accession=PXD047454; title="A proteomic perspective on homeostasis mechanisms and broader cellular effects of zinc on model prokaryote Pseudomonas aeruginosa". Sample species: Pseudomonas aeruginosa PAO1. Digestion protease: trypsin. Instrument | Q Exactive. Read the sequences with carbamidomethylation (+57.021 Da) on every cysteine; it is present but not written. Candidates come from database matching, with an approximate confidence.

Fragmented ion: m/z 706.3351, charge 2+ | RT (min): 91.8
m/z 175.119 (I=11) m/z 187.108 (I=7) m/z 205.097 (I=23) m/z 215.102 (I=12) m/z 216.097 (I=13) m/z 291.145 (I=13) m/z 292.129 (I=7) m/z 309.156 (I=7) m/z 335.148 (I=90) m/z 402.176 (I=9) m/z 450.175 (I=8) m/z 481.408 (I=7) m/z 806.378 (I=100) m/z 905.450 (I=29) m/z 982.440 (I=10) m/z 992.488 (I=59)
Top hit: FGSQSVVGSIDCR
Assignment confidence: 99%
PTMs: only the fixed ones | Calculated monoisotopic mass: 1410.6562 Da | Cleavages seen: 8 of 12 | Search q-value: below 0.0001 | From protein: Putative imidazole glycerol phosphate synthase subunit hisF2 (hisF2, P72139) | Protein positions: 120-132 | Organism: Pseudomonas aeruginosa | Measured neutral mass: 1410.656 Da
Fragment annotation: 806.378 y7, 335.148 y2, 992.488 y9, 905.450 y8, 205.097 b2, 216.097 int. SQ, 175.119 y1, 402.176 b4-H2O, 450.175 y3, 292.129 b3, 187.108 int. SV